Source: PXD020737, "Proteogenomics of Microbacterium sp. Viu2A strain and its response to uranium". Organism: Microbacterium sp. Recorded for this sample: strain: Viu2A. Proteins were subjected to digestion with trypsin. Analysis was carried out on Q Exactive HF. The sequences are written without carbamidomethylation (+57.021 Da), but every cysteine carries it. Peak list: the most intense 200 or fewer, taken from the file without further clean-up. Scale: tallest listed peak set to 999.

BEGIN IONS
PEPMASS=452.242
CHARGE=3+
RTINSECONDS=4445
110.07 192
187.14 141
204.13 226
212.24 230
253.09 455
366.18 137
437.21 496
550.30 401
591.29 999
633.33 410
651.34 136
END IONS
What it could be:
* HDIALTLGSGWGK (99%)
Modifications: none
Theoretical neutral mass: 1353.7041 Da
Explained intensity: 90%
Bond coverage: 7 of 12
Measured neutral mass: 1353.704 Da
Marked peaks: 204.13 -> y_2, 591.29 -> y_6, 253.09 -> b_2, 366.18 -> b_3, 437.21 -> b_4, 550.30 -> b_5, 651.34 -> b_6, 633.33 -> b_6-18, 110.07 -> immonium H